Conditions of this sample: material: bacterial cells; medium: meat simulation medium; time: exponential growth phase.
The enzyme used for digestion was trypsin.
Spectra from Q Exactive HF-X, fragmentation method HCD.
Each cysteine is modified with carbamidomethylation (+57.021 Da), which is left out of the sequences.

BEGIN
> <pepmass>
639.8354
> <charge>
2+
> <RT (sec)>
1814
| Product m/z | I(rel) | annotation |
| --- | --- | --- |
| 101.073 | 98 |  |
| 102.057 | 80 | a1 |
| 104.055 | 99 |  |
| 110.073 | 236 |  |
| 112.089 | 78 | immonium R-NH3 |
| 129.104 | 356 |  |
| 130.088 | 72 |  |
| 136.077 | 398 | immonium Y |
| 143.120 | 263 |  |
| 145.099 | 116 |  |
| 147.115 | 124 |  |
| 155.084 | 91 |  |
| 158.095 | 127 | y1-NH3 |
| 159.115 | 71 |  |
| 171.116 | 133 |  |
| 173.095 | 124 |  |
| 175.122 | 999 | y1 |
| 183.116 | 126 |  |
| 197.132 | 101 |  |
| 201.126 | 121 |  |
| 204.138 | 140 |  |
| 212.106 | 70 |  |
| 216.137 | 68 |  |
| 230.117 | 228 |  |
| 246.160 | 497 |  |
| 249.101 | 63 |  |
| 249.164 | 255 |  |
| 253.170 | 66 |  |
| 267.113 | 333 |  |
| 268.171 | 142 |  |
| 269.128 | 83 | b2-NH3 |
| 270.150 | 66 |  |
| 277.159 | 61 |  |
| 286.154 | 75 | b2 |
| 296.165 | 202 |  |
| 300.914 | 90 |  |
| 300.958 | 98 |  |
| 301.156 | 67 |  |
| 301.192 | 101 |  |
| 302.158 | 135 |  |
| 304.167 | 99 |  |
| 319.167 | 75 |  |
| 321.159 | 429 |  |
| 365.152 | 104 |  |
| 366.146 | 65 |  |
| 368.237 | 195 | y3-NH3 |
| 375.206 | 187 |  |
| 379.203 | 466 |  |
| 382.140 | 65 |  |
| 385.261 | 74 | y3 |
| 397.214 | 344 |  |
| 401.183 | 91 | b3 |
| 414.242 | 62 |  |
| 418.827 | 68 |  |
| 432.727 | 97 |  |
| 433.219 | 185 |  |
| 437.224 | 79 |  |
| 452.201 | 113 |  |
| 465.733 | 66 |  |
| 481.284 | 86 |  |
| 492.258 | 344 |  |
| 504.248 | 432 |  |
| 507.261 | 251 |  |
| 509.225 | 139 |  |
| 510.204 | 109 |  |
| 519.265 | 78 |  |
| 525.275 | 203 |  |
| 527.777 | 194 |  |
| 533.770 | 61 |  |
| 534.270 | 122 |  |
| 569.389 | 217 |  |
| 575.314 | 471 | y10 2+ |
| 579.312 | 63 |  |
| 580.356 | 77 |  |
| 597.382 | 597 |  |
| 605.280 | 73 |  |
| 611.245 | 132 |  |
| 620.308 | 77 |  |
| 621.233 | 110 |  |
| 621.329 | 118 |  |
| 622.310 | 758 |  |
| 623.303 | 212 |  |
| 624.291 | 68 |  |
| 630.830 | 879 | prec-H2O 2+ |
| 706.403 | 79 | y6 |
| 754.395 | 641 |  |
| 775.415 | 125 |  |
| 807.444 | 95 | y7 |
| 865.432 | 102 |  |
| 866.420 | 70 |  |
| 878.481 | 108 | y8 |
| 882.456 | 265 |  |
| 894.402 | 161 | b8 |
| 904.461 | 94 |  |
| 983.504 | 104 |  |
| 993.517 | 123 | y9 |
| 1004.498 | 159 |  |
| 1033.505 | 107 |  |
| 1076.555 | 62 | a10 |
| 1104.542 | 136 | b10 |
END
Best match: ERDATYSAPLR
Confidence: 99%
Calculated monoisotopic mass: 1277.6364 Da
Error: +15.5 ppm
Backbone bonds with an ion: 7 of 10
Source protein: DNA-directed RNA polymerase subunit beta (rpoB, A0A1D2JV75)
Species: Brochothrix thermosphacta
Order taken from the database: Y6-A8, P9-L10